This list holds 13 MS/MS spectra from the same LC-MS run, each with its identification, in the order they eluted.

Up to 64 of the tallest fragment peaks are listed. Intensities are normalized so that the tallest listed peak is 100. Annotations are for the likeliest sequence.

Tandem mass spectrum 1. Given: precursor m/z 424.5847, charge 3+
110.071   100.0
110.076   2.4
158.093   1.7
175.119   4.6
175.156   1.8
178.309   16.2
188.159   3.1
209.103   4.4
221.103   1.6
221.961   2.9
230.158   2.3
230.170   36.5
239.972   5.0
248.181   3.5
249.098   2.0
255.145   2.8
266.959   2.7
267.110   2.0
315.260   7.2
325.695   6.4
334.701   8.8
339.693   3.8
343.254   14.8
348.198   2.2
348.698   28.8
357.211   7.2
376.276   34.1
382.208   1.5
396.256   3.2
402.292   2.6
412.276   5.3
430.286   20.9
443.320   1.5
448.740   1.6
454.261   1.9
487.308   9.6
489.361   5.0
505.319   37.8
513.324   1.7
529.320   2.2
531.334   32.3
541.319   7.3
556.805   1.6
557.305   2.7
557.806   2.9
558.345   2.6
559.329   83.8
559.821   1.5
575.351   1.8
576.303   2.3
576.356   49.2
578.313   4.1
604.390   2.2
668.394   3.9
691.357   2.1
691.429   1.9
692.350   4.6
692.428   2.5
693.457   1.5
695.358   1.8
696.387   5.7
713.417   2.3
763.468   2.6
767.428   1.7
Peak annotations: y1 +K[TMT6plex] (376.276), y2 +E (505.319), y3 +A (576.356), y4 +H (713.417), y4++ (357.211), b1 +[TMT6plex]-I (343.254), b2 +S (430.286), b3 +E (559.329), b4 +H (696.387), b4++ (348.698), b5 +A (767.428), b6++ +E (448.740), y2-H2O (487.308), y3-H2O (558.345), b2-H2O (412.276), b3-H2O (541.319), b4-H2O++ (339.693), a1 (315.260), a2 (402.292), a3 (531.334), a4 (668.394), internal HA (209.103), internal EH-H2O (249.098), internal EH (267.110), immonium H (110.071), tag ion (230.170)
Peptide: [TMT6plex]-ISEHAEK[TMT6plex] (confidence 99%)

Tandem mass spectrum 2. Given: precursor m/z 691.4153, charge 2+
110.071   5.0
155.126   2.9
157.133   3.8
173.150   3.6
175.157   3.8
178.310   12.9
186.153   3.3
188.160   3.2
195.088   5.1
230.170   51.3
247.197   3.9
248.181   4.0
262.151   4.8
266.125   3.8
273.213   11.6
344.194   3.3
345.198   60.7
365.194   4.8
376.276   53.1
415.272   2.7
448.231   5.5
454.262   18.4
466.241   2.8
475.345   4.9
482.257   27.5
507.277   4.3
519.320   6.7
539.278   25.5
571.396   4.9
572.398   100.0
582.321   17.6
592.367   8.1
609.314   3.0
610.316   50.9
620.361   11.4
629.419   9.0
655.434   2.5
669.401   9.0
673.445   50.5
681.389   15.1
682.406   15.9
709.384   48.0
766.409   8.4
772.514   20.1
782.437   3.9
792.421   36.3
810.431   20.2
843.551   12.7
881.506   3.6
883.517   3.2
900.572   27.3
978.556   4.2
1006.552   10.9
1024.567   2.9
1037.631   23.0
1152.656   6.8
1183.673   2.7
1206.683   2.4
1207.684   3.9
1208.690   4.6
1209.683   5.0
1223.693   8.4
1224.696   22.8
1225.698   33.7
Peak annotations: y1 +K[TMT6plex] (376.276), y2 +V (475.345), y3 +P (572.398), y4 +T (673.445), y5 +V (772.514), y6 +A (843.551), y7 +G (900.572), y8 +H (1037.631), y8++ (519.320), b1 +[TMT6plex]-D (345.198), b2 +H (482.257), b3 +G (539.278), b4 +A (610.316), b5 +V (709.384), b6 +T (810.431), b8 +PV (1006.552), y4-H2O (655.434), b6-H2O (792.421), a2 (454.262), a4 (582.321), a5 (681.389), a6 (782.437), a8 (978.556), prec-H2O++ (682.406), internal HG (195.088), internal HGA (266.125), internal HGAV (365.194), immonium H (110.071), tag ion (230.170)
Peptide: [TMT6plex]-DHGAVTPVK[TMT6plex] (confidence 99%)

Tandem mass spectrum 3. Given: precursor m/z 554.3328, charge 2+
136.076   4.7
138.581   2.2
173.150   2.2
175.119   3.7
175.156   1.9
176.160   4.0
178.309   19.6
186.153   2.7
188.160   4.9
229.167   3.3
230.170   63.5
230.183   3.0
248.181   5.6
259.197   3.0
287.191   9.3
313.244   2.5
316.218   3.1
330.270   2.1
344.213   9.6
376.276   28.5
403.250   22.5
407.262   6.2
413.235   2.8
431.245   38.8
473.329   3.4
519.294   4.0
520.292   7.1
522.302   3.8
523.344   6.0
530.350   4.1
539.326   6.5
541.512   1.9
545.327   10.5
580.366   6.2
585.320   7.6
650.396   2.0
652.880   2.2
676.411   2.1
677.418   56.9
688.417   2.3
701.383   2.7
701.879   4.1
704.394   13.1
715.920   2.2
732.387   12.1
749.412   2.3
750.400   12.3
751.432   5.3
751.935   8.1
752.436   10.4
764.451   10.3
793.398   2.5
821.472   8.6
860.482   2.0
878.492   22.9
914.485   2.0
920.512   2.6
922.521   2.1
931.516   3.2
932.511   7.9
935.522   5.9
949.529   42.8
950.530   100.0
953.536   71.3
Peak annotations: y1 +K[TMT6plex] (376.276), y2 +F (523.344), y3 +G (580.366), y4 +P (677.418), y5 +S (764.451), y6 +G (821.472), b1 +[TMT6plex]-G (287.191), b2 +G (344.213), b3 +S (431.245), b5 +PG (585.320), b6 +F (732.387), b3-H2O (413.235), a1 (259.197), a2 (316.218), a3 (403.250), a6 (704.394), prec-H2O++ (545.327), tag ion (230.170)
Peptide: [TMT6plex]-GGSPGFK[TMT6plex] (confidence 99%)

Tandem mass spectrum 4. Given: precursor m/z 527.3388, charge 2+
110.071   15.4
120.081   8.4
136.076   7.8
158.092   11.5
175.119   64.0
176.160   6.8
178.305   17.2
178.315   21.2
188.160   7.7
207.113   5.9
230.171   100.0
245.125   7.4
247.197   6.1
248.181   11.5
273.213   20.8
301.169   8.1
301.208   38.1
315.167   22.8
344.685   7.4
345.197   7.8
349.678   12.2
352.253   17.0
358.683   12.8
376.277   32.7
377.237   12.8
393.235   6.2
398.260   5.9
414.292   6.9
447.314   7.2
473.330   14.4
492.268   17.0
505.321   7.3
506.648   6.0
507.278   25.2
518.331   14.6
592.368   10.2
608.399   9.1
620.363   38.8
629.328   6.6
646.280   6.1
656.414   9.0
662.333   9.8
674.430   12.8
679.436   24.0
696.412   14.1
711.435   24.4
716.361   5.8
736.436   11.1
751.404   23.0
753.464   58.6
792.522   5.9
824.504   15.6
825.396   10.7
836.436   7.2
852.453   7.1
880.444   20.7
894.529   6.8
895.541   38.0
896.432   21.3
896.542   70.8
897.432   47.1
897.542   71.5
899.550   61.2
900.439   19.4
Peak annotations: y1 +R (175.119), y6 (656.414), y7 +P (753.464), y7++ (377.237), b1 +[TMT6plex]-A (301.208), b2 +P (398.260), b4 +PL (608.399), b5 +A (679.436), b6 +L (792.522), y1-NH3 (158.092), y2-NH3 (245.125), y7-NH3 (736.436), a1 (273.213), prec-H2O++ (518.331), tag ion (230.171)
Peptide: [TMT6plex]-APPLALSR (confidence 90%)

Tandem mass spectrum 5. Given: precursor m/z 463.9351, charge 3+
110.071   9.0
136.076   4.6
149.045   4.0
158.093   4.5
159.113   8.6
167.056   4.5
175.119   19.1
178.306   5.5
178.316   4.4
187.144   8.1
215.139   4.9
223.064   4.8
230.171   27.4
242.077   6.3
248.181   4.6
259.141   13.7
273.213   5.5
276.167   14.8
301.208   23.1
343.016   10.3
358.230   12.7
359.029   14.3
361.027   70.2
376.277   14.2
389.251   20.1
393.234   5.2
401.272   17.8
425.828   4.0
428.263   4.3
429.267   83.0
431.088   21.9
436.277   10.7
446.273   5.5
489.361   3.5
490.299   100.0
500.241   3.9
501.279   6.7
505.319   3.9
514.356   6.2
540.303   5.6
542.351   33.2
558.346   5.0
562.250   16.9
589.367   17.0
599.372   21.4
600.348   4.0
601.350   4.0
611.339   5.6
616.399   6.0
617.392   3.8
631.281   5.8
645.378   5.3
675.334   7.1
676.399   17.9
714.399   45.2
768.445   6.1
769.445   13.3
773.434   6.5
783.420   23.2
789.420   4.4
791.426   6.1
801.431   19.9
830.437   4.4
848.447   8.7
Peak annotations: y1 +R (175.119), y2 +T (276.167), y3 +I (389.251), y4 +T (490.299), y5 +V (589.367), y6 +S (676.399), y7 +D (791.426), y8 +G (848.447), b1 +[TMT6plex]-A (301.208), b2 +G (358.230), b3 +A (429.267), b4 +L (542.351), b5 +G (599.372), b6 +D (714.399), b7 +S (801.431), y1-NH3 (158.093), y2-NH3 (259.141), y8-H2O (830.437), b7-H2O (783.420), a1 (273.213), a3 (401.272), a4 (514.356), a7 (773.434), internal TI-CO (187.144), internal TI (215.139), tag ion (230.171)
Peptide: [TMT6plex]-AGALGDSVTITR (confidence 99%)

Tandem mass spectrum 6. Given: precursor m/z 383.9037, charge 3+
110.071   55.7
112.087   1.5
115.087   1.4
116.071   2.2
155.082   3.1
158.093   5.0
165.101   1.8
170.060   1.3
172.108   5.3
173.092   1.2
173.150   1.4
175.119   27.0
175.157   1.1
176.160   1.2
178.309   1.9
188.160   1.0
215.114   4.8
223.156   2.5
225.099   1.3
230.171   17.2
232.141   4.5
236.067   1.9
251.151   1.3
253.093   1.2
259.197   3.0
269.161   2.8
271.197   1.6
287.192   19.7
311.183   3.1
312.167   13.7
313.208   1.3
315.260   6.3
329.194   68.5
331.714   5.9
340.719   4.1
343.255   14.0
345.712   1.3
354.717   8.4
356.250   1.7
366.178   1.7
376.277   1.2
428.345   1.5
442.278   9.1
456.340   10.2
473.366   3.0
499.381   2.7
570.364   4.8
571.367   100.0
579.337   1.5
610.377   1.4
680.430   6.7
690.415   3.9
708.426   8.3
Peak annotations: y1 +R (175.119), y2 +G (232.141), y3 +P (329.194), y3++ (165.101), y4 +I (442.278), y5 +H (579.337), b1 +[TMT6plex]-I (343.255), b2 +L (456.340), b3 +D (571.367), b4 +H (708.426), b4++ (354.717), y1-NH3 (158.093), y2-NH3 (215.114), y3-H2O (311.183), y3-NH3 (312.167), b4-H2O (690.415), b4-H2O++ (345.712), a1 (315.260), a2 (428.345), a4 (680.430), internal PG (155.082), internal HI-CO (223.156), internal DH-CO (225.099), internal HI (251.151), internal DH (253.093), internal LDH (366.178), immonium H (110.071), immonium R-NH3 (112.087), tag ion (230.171)
Peptide: [TMT6plex]-ILDHIPGR (confidence 99%)

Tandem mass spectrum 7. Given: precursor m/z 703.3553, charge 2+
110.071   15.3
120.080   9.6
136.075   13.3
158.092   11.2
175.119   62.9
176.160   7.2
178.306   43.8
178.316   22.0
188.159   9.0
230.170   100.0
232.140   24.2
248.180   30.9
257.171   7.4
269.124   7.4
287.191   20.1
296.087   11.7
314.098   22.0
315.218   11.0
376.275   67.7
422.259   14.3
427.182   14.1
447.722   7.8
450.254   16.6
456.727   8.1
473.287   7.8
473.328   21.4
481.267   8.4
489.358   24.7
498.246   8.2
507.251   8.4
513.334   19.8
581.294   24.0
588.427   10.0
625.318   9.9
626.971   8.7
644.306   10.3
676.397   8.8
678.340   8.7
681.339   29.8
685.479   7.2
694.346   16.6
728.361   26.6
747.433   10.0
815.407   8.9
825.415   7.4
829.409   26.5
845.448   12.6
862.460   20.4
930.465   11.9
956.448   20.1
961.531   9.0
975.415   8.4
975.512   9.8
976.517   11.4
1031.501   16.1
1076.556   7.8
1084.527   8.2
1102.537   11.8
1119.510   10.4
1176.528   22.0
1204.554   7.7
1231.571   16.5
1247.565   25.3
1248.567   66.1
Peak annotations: y1 +R (175.119), y6 (678.340), y7 +F (825.415), y8 +M (956.448), y9 +Y (1119.510), b1 +[TMT6plex]-G (287.191), b2 +Y (450.254), b3 +M (581.294), b4 +F (728.361), b5 +T (829.409), b6 +T (930.465), b7 +T (1031.501), b8 +A (1102.537), y1-NH3 (158.092), b8-H2O (1084.527), a2 (422.259), prec-H2O++ (694.346), immonium F (120.080), immonium Y (136.075), tag ion (230.170)
Peptide: [TMT6plex]-GYMFTTTAER (confidence 99%)

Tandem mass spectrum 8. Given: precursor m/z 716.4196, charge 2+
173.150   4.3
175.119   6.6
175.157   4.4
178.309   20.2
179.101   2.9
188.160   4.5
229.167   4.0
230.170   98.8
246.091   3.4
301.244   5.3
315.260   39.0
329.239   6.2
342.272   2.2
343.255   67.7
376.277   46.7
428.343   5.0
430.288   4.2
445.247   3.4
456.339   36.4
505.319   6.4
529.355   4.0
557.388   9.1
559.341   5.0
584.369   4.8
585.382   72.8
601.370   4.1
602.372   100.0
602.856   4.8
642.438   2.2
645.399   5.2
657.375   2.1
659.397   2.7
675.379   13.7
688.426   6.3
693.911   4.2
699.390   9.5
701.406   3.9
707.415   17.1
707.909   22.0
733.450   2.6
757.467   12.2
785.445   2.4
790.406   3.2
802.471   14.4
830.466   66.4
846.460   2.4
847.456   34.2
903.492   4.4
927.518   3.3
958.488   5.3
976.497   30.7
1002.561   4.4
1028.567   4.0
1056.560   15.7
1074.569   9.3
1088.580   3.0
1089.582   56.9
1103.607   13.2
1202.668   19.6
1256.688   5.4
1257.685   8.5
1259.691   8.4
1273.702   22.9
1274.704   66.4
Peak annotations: y1 +K[TMT6plex] (376.277), y2 +E (505.319), y3 +P (602.372), y5 +MN (847.456), y6 +E (976.497), y7 +L (1089.582), b1 +[TMT6plex]-I (343.255), b2 +L (456.339), b3 +E (585.382), b5 +MN (830.466), b6 +P (927.518), b7 +E (1056.560), y4-NH3 (699.390), y6-H2O (958.488), a1 (315.260), a2 (428.343), a3 (557.388), a5 (802.471), a7 (1028.567), prec-H2O++ (707.415), prec-NH3++ (707.909), internal MN (246.091), tag ion (230.170)
Peptide: [TMT6plex]-ILEMNPEK[TMT6plex] (confidence 95%)

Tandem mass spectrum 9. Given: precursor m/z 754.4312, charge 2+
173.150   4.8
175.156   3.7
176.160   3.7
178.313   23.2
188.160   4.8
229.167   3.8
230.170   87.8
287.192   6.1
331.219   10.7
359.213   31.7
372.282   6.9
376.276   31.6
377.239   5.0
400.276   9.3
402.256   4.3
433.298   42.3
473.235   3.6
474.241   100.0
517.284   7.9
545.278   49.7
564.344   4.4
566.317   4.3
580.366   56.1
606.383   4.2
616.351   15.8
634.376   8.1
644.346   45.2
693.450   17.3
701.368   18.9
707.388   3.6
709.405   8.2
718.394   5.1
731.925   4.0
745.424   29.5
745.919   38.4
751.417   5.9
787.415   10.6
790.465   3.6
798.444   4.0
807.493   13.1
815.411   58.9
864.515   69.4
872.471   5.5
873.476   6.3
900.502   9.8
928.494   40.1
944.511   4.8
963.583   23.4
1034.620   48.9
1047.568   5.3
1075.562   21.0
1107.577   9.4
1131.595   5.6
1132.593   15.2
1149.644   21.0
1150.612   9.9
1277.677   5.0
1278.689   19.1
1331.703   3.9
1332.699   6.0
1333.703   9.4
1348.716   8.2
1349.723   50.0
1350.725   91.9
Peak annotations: y1 +K[TMT6plex] (376.276), y2 +G (433.298), y3 +F (580.366), y4 +I (693.450), y5 +N (807.493), y6 +G (864.515), y7 +V (963.583), y8 +A (1034.620), y9 +D (1149.644), b1 +[TMT6plex]-E (359.213), b2 +D (474.241), b3 +A (545.278), b4 +V (644.346), b5 +G (701.368), b6 +N (815.411), b7 +I (928.494), b8 +F (1075.562), b9 +G (1132.593), y5-NH3 (790.465), y9-H2O++ (566.317), a1 (331.219), a3 (517.284), a4 (616.351), a6 (787.415), a7 (900.502), a8 (1047.568), prec-H2O++ (745.424), prec-NH3++ (745.919), tag ion (230.170)
Peptide: [TMT6plex]-EDAVGNIFGK[TMT6plex] (confidence 99%)

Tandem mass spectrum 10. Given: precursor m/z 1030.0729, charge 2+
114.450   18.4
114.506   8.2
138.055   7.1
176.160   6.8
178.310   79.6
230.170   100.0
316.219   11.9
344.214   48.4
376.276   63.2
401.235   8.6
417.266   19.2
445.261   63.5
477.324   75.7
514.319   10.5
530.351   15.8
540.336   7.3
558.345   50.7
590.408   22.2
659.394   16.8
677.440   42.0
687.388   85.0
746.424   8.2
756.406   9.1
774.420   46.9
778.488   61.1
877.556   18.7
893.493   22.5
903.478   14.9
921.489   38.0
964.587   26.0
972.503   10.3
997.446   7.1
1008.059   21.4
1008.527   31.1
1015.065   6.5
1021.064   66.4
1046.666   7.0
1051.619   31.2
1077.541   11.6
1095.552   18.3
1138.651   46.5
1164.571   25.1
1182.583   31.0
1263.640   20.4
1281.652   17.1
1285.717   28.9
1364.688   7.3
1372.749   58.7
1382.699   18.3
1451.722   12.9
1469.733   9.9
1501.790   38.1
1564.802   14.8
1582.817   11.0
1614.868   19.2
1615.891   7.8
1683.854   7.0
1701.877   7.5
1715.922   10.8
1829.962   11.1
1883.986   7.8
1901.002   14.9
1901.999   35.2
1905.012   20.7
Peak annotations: y1 +K[TMT6plex] (376.276), y2 +T (477.324), y3 +I (590.408), y4 +S (677.440), y5 +T (778.488), y6 +V (877.556), y7 +S (964.587), y8 +S (1051.619), y9 +S (1138.651), y10 +F (1285.717), y11 +S (1372.749), y12 +E (1501.790), y13 +L (1614.868), y14 +T (1715.922), b1 +[TMT6plex]-N (344.214), b2 +T (445.261), b3 +L (558.345), b4 +E (687.388), b5 +S (774.420), b6 +F (921.489), b7 +S (1008.527), b8 +S (1095.552), b9 +S (1182.583), b10 +V (1281.652), b11 +T (1382.699), b12 +S (1469.733), b13 +I (1582.817), b14 +T (1683.854), b3-H2O (540.336), b5-H2O (756.406), b6-H2O (903.478), b8-H2O (1077.541), b9-H2O (1164.571), b10-H2O (1263.640), b11-H2O (1364.688), b12-H2O (1451.722), b13-H2O (1564.802), a1 (316.219), a2 (417.266), a3 (530.351), a4 (659.394), a5 (746.424), a6 (893.493), prec-H2O++ (1021.064), tag ion (230.170)
Peptide: [TMT6plex]-NTLESFSSSVTSITK[TMT6plex] (confidence 99%)

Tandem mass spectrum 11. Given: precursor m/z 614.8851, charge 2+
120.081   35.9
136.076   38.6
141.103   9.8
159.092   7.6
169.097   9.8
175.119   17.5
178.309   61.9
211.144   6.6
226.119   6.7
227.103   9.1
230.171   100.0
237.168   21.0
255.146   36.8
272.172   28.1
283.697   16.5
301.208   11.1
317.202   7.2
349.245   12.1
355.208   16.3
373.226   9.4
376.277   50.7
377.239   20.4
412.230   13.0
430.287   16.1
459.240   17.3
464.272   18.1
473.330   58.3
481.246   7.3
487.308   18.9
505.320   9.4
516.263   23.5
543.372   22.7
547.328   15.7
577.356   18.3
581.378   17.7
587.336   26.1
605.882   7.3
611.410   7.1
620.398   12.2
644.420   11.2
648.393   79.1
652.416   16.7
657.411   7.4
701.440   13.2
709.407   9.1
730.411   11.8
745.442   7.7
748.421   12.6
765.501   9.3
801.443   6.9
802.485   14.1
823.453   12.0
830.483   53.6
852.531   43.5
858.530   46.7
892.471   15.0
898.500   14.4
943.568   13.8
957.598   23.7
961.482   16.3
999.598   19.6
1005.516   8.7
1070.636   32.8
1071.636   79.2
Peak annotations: y1 +R (175.119), y2 +P (272.172), y5 +PLV (581.378), y6 +A (652.416), y7 +L (765.501), y8 +S (852.531), b1 +[TMT6plex]-F (377.239), b2 +S (464.272), b3 +L (577.356), b4 +A (648.393), b5 +P (745.442), b6 +L (858.530), b7 +V (957.598), y2-NH3 (255.146), a1 (349.245), a4 (620.398), prec-H2O++ (605.882), immonium F (120.081), tag ion (230.171)
Peptide: [TMT6plex]-FSLAPLVPR (confidence 99%)

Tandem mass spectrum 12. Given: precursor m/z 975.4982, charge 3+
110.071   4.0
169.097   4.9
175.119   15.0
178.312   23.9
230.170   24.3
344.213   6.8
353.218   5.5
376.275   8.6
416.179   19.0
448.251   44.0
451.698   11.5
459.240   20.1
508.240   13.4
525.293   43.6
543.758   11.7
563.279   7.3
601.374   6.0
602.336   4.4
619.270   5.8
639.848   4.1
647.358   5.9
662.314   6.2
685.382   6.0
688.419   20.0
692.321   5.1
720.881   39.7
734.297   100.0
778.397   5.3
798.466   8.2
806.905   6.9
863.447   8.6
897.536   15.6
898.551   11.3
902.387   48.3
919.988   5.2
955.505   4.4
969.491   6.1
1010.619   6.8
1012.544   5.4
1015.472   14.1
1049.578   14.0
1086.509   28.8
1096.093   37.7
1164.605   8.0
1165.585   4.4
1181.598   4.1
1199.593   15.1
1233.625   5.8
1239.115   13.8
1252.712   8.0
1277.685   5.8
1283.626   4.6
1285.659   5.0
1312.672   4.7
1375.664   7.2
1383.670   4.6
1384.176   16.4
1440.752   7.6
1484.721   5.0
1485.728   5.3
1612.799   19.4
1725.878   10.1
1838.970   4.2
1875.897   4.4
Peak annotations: y1 +R (175.119), y4 +SSV (448.251), y5 +D (563.279), y6 +E (692.321), y7 +K[TMT6plex] (1049.578), y7++ (525.293), y8 +D (1164.605), y9 +I (1277.685), y10 +Y (1440.752), y10++ (720.881), y11++ +D (778.397), y12 +G (1612.799), y12++ (806.905), y13 +L (1725.878), y13++ (863.447), y14 +L (1838.970), y14++ (919.988), y15++ +A (955.505), y18++ +PAL (1096.093), y20++ +C[Carbamidomethyl]D (1233.625), b1 +[TMT6plex]-N (344.213), b2 +D (459.240), b3 +C[Carbamidomethyl] (619.270), b4 +D (734.297), b6 +PA (902.387), b7 +L (1015.472), b8 +A (1086.509), b9 +L (1199.593), b10 +L (1312.672), b12 +GD (1484.721), b15 +YID (1875.897), b17++ +K[TMT6plex]E (1181.598), b18++ +D (1239.115), prec-H2O+++ (969.491), internal PA (169.097), internal PALA (353.218), internal DK[TMT6plex]E (602.336), tag ion (230.170), b12 isotope (1485.728)
Peptide: [TMT6plex]-NDC[Carbamidomethyl]DPALALLGDYIDK[TMT6plex]EDSSVR (confidence 99%)

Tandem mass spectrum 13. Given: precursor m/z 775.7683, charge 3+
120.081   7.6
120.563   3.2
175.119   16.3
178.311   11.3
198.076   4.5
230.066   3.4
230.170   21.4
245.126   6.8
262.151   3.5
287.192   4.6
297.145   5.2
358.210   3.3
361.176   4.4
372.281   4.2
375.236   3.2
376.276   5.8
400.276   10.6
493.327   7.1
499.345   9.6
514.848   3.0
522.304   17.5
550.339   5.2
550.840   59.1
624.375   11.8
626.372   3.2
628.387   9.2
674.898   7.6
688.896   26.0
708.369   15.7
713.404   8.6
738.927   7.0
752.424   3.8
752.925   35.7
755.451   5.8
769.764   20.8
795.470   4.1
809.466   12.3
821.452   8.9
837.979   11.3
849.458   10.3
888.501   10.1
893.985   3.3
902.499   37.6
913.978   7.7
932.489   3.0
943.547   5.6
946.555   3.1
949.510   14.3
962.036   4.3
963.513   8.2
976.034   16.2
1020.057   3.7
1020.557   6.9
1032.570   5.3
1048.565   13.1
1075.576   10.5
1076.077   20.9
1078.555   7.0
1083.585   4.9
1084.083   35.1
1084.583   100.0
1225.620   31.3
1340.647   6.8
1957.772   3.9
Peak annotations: y1 +R (175.119), y2 +S (262.151), y3 +L (375.236), y4 +F (522.304), y6 +GE (708.369), y7 +I (821.452), y8 +Q (949.510), y9 +E (1078.555), y10 +F (1225.620), y11 +D (1340.647), y12++ +K[TMT6plex] (849.458), y13++ +E (913.978), y14++ +V (963.513), y15++ +L (1020.057), b1 +[TMT6plex]-G (287.192), b2 +L (400.276), b3 +V (499.345), b4 +E (628.387), b5++ +K[TMT6plex] (493.327), b6++ +D (550.840), b7++ +F (624.375), b8++ +E (688.896), b9++ +Q (752.925), b10++ +I (809.466), b11++ +G (837.979), b12++ +E (902.499), b13++ +F (976.034), b14++ +L (1032.570), y2-NH3 (245.126), y3-NH3 (358.210), y8-NH3 (932.489), b12-NH3++ (893.985), a2 (372.281), prec-H2O+++ (769.764), immonium F (120.081), tag ion (230.170), y15++ isotope (1020.557)
Peptide: [TMT6plex]-GLVEK[TMT6plex]DFEQIGEFLSR (confidence 99%)

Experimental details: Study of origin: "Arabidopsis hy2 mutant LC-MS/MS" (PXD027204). Derived from Arabidopsis thaliana. The sample: strain: Col-4; material: seedlings; genotype: wild type; medium: half-strength Murashige and Skoog, 1% sucrose, agar; fraction: 5. enzyme=trypsin. Run on Orbitrap Fusion Lumos, fragmented with HCD.